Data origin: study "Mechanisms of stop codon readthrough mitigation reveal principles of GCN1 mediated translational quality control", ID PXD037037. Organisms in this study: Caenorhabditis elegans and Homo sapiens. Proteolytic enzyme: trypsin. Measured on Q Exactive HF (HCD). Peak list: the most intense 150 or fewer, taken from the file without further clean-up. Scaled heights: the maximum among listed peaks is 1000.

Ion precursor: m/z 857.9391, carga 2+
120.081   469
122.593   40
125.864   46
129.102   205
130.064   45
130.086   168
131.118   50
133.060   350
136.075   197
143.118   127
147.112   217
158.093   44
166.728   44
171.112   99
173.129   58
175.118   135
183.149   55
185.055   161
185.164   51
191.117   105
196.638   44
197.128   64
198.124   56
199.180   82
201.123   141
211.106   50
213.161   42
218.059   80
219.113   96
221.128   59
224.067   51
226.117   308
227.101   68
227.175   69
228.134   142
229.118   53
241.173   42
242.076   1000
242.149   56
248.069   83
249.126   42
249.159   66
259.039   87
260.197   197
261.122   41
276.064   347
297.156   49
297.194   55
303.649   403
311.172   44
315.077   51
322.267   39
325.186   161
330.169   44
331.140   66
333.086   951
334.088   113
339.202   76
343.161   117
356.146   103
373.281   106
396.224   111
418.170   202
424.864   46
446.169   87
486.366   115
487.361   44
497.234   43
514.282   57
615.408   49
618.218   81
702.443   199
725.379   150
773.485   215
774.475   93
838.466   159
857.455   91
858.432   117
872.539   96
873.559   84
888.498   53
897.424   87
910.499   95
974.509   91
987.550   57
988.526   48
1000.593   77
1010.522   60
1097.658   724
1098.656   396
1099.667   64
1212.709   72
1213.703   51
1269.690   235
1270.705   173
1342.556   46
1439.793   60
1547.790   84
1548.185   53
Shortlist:
#1 DC(cam)GLGDPQVASELLLK (confidence 99%)
Mods: carbamidomethylation on C2
Monoisotopic mass: 1713.8607 Da
Explained intensity: 43%
Backbone bonds with an ion: 13 of 15
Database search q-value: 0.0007
Source protein: Pentatricopeptide repeat-containing protein 1, mitochondrial (PTCD1, O75127)
Location: 331-346
Species: Homo sapiens
Peak identities: y1-H2O = 129.102, y1-NH3 = 130.086, y1 = 147.112, int. GLG = 228.134, a2 = 248.069, y2 = 260.197, b2 = 276.064, b3-H2O = 315.077, int. PQV = 325.186, b3 = 333.086, b3 isotope = 334.088, int. GLGD = 343.161, y3 = 373.281, int. PQVA = 396.224, b4 = 446.169, y4 = 486.366, y5 = 615.408, b6 = 618.218, y6 = 702.443, y7 = 773.485, y8 = 872.539, y9 = 1000.593, y10 = 1097.658, y10 isotope = 1098.656, y10 2nd isotope = 1099.667, y12 = 1269.690, y12 isotope = 1270.705, y14 = 1439.793